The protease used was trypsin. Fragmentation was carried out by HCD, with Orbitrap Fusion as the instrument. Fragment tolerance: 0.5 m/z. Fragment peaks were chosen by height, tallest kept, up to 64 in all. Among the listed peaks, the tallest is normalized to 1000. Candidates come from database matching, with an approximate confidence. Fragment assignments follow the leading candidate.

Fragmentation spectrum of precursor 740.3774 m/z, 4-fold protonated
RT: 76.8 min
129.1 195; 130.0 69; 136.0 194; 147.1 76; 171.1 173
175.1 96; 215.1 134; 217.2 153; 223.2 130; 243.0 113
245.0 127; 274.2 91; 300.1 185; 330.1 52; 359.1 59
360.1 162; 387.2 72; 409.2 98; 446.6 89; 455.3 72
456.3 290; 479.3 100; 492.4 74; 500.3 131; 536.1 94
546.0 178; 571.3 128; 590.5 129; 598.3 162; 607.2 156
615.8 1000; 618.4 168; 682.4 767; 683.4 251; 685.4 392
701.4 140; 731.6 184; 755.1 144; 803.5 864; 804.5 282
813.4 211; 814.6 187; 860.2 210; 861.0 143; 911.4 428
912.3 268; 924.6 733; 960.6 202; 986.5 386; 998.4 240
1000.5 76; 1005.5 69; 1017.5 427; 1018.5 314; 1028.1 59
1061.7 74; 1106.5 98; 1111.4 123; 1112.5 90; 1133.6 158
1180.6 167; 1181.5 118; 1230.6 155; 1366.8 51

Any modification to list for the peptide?
No.

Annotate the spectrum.
y1-H2O	129.1
immonium Y	136.0
y1	147.1
b2	171.1
y3	409.2
b7^2	446.6
y7^2	456.3
b13^3	536.1
b10^2	618.4
b11^2	682.4
y5	701.4
b13^2	803.5
b14^2	860.2
y7	911.4
y7 13C	912.3
b15^2	924.6
y8	998.4
b8	1005.5
b9	1106.5
y9	1111.4
y9 13C	1112.5

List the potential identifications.
IGRYHQHLTEQLELELSPLEYMMK
ID confidence: 99%

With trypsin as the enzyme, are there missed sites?
1 missed, following R3.

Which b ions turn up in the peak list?
b2, b7, b8, b9, b10, b11, b13, b14 and b15.